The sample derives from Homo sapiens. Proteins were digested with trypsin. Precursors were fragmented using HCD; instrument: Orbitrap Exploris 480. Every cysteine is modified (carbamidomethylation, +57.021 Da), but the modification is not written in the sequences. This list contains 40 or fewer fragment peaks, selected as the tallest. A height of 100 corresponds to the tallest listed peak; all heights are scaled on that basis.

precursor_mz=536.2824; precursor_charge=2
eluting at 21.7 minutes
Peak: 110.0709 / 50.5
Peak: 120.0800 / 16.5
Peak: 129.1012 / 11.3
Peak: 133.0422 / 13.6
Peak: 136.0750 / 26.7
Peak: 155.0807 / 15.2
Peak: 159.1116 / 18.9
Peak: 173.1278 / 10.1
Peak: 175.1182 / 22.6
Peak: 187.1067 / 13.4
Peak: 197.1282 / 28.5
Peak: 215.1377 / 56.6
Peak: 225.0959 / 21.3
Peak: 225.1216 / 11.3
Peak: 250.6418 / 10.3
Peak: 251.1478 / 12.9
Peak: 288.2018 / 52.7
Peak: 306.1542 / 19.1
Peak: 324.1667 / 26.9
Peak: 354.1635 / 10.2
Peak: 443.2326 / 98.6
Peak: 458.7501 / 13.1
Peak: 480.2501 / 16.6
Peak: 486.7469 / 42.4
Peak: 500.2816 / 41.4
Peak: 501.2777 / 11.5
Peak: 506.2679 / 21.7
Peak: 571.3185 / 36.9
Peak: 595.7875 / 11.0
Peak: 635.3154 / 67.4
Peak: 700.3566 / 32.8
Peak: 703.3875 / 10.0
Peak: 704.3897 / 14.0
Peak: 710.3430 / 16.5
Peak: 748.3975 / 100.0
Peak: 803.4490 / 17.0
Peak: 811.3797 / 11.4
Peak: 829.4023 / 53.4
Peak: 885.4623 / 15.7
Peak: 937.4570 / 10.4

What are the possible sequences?
VSHLESMLR
Match confidence: secure, 99%

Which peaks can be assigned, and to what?
y6 748.40 | y7++ 443.23 | y5 635.32 | y2 288.20 | Imm-H 110.07 | y8++ 486.75 | b3 324.17 | y1 175.12 | y4 506.27 | int SH 225.10 | b3-H2O 306.15 | a2 159.11 | y7 885.46 | b2 187.11 | int HL 251.15